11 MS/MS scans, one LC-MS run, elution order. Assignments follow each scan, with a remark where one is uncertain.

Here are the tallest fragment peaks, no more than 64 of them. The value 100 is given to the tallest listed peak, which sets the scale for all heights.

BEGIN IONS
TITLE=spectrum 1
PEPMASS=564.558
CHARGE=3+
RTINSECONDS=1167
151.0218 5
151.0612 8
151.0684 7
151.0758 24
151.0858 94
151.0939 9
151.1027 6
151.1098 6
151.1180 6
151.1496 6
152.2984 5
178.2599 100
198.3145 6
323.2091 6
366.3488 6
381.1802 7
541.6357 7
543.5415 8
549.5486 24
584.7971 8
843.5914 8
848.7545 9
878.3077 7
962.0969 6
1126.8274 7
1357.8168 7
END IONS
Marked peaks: -
Putative IDs: none found

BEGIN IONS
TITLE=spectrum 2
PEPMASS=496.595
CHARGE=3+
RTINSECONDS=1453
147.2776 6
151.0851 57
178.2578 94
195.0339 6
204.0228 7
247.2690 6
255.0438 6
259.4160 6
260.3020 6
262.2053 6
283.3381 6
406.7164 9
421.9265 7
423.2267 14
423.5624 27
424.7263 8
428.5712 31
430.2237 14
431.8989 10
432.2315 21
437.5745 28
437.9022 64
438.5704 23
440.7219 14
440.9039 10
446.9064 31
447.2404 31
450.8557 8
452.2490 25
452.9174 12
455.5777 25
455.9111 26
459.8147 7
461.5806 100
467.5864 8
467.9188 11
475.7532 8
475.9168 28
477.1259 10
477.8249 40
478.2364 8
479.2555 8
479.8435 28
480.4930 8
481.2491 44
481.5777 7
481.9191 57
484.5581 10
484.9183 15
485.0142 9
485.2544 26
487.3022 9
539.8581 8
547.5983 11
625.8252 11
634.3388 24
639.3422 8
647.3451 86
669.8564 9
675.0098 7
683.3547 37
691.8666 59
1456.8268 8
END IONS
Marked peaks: -
Putative IDs: not identified

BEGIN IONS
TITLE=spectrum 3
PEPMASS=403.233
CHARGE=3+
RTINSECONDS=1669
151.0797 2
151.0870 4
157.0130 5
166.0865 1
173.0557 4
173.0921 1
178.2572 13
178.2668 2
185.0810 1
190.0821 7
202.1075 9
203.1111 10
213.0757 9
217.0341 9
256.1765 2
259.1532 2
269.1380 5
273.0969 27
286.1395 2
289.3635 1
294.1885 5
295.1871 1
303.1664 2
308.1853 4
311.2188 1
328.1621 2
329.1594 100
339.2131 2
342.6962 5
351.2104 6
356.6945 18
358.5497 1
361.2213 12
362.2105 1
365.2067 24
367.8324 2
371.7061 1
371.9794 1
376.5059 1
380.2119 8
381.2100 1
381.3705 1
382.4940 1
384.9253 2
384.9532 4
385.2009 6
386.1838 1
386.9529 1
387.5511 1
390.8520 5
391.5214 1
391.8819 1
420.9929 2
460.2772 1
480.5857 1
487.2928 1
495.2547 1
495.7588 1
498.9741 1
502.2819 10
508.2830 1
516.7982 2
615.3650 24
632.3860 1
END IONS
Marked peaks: -
Putative IDs: unidentified

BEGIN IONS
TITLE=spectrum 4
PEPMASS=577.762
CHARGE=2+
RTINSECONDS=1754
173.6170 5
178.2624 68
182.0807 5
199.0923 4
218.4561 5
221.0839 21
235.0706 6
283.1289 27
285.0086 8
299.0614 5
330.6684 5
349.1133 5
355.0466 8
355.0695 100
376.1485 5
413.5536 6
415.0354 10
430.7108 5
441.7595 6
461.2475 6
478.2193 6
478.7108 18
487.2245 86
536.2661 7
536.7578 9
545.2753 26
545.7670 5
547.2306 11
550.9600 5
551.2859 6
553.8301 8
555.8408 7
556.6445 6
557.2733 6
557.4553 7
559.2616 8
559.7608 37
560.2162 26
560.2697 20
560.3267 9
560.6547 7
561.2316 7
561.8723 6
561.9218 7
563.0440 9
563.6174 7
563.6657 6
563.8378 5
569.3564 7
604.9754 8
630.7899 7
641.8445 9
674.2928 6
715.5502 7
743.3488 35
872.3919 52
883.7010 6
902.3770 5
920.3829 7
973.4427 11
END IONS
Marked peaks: 182.08 [y1 +Y] | 283.13 [y2 +T] | 547.23 [b4] | 743.35 [b6 +PV] | 872.39 [b7 +E] | 973.44 [b8 +T] | 487.22 [b8^2] | 430.71 [y7-H2O^2] | 478.22 [b8-H2O^2] | 478.71 [b8-NH3^2]
Putative IDs: {"M[Oxidation]ENRPVETY": "70%", "anything else": "30%"}

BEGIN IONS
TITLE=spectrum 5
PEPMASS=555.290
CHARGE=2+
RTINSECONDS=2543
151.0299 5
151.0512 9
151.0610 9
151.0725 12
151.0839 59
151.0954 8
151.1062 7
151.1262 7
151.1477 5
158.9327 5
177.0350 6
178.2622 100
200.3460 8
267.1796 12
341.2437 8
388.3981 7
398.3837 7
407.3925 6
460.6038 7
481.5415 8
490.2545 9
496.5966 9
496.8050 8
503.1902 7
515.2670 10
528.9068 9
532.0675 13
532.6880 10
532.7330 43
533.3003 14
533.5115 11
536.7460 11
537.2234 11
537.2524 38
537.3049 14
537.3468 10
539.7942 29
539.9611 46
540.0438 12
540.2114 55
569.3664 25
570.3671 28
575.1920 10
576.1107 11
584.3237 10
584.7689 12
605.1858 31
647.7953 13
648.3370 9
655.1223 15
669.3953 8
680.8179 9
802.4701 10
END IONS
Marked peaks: -
Putative IDs: unidentified

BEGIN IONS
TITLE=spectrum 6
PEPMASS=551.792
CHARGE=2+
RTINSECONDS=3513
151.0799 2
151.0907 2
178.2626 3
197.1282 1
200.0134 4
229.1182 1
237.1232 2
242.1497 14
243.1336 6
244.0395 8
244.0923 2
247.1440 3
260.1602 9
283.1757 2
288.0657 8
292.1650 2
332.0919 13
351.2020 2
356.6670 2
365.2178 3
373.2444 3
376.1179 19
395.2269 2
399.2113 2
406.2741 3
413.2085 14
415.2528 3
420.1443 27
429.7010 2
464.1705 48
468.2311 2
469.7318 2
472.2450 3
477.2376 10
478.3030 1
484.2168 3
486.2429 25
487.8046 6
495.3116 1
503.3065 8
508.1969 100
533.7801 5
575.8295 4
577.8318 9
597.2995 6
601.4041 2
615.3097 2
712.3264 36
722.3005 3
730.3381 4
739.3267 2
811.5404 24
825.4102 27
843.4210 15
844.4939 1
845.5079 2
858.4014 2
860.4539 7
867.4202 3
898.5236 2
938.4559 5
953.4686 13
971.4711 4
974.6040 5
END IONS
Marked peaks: 260.16 [y2 +QL] | 860.45 [y7] | 243.13 [b2 +LE] | 615.31 [b5 +MQL] | 843.42 [b7 +VE] | 971.47 [b8 +Q] | 242.15 [y2-H2O] | 484.22 [b4-H2O] | 597.30 [b5-H2O] | 825.41 [b7-H2O] | 953.47 [b8-H2O]
Putative IDs: {"LEMQLVEQL": "50%", "ELIEMNLQI": "20%", "anything else": "30%"}
More than one peptide fits the precursor and some of the fragments.

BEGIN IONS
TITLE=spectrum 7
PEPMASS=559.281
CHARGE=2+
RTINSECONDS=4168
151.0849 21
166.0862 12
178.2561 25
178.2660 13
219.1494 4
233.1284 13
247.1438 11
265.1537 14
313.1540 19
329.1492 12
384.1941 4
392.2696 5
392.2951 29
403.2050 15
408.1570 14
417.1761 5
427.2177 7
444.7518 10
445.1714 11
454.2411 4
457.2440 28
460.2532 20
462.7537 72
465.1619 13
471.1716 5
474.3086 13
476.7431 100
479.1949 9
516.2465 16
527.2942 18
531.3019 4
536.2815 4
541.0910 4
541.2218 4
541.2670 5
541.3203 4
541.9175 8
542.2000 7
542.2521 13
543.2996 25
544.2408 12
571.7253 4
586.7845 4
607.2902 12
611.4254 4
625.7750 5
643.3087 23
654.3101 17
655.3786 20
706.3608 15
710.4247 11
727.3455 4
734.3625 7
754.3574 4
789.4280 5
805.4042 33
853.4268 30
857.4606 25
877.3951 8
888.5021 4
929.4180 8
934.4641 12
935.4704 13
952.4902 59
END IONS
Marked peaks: 166.09 [y1 +F] | 329.15 [y2 +Y] | 457.24 [y3 +K] | 655.38 [y5 +VV] | 476.74 [b8^2] | 445.17 [b4-H2O] | 544.24 [b5-H2O] | 643.31 [b6-H2O] | 934.46 [b8-H2O] | 474.31 [internal FVVK] | 935.47 [b8-H2O iso1]
Putative IDs: {"EEGFVVKYF": "85%", "anything else": "15%"}
Formula: C55H76N10O15
Protein: Fibrocystin-L (PKHD1L1, Q86WI1)
Position in protein: 678-686
Another precursor seems to contribute: RYAPM[Oxidation]VAFF/2 at m/z 559.28, with 313.15 [y2] | 384.19 [y3] | 727.35 [y6] | 734.36 [b6] | 805.40 [b7]

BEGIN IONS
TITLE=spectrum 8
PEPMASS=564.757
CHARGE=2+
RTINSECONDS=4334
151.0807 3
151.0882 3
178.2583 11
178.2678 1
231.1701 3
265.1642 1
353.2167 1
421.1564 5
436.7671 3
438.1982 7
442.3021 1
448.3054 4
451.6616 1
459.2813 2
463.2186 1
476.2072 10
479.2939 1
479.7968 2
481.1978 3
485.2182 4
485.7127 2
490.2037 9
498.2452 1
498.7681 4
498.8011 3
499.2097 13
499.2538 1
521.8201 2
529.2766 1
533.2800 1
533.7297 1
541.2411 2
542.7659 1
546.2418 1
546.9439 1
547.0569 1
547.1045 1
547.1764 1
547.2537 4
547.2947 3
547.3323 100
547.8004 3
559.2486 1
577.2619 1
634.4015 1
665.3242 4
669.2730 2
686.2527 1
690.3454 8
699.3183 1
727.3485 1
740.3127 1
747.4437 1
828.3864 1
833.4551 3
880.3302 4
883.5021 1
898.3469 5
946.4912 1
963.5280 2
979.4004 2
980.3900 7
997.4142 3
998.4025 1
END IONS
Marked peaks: -
Putative IDs: none found

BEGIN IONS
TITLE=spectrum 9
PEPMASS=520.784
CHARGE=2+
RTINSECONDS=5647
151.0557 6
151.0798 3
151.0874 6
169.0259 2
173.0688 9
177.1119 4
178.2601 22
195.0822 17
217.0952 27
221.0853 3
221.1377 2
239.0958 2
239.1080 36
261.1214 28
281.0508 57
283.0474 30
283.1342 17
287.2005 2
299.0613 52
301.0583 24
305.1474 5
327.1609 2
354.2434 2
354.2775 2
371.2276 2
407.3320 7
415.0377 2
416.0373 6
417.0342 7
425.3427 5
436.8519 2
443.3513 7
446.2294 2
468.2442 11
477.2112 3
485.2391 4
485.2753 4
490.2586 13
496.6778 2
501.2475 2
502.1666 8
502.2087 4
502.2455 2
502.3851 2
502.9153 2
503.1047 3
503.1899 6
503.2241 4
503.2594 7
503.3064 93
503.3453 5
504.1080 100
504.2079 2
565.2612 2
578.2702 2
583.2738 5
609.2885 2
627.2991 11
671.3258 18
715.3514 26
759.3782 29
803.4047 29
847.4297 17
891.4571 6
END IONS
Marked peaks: -
Putative IDs: unassigned

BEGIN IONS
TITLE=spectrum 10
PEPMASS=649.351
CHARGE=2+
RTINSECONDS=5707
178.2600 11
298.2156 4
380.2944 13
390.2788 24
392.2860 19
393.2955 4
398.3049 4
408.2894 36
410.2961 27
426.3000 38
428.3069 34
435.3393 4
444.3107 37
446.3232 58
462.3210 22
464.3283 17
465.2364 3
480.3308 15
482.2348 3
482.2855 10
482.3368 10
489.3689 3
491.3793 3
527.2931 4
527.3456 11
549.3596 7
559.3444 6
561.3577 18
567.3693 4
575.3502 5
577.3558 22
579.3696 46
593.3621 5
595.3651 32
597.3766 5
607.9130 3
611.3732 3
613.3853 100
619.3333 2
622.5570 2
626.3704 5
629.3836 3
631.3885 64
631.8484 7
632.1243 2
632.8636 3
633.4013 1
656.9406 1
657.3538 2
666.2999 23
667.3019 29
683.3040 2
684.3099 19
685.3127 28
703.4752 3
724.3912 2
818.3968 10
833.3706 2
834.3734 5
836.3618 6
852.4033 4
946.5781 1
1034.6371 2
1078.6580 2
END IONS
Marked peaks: -
Putative IDs: no reliable match

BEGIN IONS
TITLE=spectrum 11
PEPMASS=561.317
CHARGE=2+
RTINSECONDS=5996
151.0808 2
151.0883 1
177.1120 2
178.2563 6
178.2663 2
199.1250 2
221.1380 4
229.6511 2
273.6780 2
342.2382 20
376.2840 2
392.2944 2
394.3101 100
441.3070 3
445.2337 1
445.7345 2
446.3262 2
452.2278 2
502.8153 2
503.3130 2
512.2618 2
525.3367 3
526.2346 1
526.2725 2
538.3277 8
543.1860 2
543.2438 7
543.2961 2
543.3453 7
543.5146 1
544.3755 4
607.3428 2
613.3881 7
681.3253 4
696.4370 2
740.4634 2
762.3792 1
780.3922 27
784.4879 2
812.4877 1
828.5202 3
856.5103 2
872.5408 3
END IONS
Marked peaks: 342.24 [y3 +PLL] | 441.31 [y4 +V] | 681.33 [b6] | 780.39 [b7 +V] | 762.38 [b7-H2O]
Putative IDs: {"FVAEFSVPLL": "45%", "anything else": "55%"}

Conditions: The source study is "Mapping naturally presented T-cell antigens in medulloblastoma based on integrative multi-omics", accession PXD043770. The sample originates from Homo sapiens. Experimental condition: material: brain tumor tissue; clinical group: medulloblastoma; extract: HLA class I immunoprecipitation (W6/32). Digestion enzyme: none used. Acquired on Orbitrap Fusion Lumos with CID.